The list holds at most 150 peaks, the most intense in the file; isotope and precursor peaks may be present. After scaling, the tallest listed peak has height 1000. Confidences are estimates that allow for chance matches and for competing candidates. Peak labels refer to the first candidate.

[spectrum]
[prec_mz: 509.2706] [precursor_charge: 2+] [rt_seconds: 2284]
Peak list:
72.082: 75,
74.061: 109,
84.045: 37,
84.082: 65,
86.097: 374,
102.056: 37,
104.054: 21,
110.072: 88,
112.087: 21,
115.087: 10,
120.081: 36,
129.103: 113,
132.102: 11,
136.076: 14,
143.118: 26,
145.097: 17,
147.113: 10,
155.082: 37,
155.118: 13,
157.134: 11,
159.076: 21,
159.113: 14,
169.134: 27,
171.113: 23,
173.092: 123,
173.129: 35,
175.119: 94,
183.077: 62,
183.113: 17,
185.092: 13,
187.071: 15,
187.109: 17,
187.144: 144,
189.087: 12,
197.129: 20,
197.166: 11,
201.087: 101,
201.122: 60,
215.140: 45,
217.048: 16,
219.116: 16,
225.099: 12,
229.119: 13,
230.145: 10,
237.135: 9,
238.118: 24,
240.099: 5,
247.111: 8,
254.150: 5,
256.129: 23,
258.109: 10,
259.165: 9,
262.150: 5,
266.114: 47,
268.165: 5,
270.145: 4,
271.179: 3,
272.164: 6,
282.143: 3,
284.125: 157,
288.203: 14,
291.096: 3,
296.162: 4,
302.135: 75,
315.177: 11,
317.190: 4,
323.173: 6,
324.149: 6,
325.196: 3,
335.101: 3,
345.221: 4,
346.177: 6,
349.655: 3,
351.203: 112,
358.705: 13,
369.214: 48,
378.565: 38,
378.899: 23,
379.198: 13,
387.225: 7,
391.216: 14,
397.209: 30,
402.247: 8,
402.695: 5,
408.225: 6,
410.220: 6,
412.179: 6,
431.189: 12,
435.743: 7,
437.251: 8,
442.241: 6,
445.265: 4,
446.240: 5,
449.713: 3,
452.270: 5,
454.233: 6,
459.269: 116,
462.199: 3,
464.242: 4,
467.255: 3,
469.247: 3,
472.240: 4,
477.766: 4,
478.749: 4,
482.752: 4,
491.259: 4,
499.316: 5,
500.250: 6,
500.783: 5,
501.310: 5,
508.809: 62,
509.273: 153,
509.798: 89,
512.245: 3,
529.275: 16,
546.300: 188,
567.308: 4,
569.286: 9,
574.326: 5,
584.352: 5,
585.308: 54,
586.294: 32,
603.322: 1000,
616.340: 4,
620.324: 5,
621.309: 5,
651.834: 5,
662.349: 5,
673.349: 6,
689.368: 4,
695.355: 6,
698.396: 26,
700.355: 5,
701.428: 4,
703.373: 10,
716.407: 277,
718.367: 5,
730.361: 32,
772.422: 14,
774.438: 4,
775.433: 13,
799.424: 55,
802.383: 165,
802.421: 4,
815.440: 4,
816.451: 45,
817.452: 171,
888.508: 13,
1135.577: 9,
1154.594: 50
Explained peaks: y1 +R (175.119), y2 +L (288.203), y3 +N (402.247), y4 +G (459.269), y5 +S (546.300), y6 +G (603.322), y7 +L (716.407), y7^2 (358.705), y8 +T (817.452), b2 +EA (201.087), b3 +T (302.135), b5 +LG (472.240), y2-17 (271.179), y4-17 (442.241), y5-17 (529.275), y6-18 (585.308), y6-17 (586.294), y7-18 (698.396), y9-18^2 (435.743), b2-18 (183.077), b3-18 (284.125), b4-18 (397.209), b5-18 (454.233), a1 (102.056), a2 (173.092), parent^2 (509.273), internal-LG-28 (143.118), internal-LG (171.113), internal-TL-28 (187.144), internal-TL-18 (197.129), internal-TL (215.140), T immonium (74.061), E-18 immonium (84.045), L/I immonium (86.097), R-17 immonium (112.087)
Best candidate: EATLGSGNLR, 99%
PTMs: none | Chemical formula: C41H72N14O16 | Calculated mass: 1016.5251 Da | Matched intensity: 63% | Bond coverage: 8 of 9 | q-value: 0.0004

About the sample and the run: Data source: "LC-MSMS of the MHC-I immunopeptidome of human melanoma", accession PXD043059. The sample analysed here came from Homo sapiens. The sample: extract: MHC class I immunoprecipitated peptides. Protease digestion: not performed. Mass spectrometer: orbitrap.